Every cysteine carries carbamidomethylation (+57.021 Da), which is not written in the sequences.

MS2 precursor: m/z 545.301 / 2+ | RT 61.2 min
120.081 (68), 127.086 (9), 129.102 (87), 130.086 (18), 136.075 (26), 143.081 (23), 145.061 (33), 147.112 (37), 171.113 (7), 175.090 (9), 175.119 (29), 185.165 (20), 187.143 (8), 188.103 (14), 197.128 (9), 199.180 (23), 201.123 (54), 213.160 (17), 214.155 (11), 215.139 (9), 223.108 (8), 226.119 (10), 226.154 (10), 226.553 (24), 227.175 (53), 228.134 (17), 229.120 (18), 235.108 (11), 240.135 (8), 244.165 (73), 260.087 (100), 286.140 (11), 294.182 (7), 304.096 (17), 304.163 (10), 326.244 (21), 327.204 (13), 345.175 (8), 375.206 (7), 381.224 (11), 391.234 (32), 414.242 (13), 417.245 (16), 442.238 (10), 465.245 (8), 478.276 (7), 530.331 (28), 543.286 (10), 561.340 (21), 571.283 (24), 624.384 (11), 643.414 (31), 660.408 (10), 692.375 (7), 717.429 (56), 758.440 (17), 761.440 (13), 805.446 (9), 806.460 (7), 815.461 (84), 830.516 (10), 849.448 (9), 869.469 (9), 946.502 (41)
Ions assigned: 147.11 (y1+), 244.17 (y2+), 391.23 (y3+), 561.34 (y5+), 660.41 (y6+), 717.43 (y7+), 830.52 (y8+), 145.06 (b2+), 260.09 (b3+), 129.10 (y1-H2O+), 130.09 (y1-NH3+), 226.15 (y2-H2O+), 228.13 (int(GVA)), 286.14 (int(GDL)), 327.20 (int(GVAV)), 120.08 (imm(F))
Candidate peptides:
#1 SGDLGVAVFPK, 99%
Modifications: none | Molecular formula: C50H80N12O15 | Matched intensity: 42% | Backbone bonds with an ion: 8 of 10 | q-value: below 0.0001 | From protein: Flavoprotein (Ferpe_0432, H9UAM9) | Residues: 167-177 | Measured neutral mass: 1088.587 Da | Peptide ends: one end was not made by the enzyme

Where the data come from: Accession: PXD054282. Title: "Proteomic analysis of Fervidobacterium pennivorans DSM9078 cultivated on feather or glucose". Sample organism: Fervidobacterium pennivorans DSM 9078. Experimental condition: strain: DSM 9078; genome: CP003260. Proteolysis: trypsin. Acquisition was done on Orbitrap Exploris 480.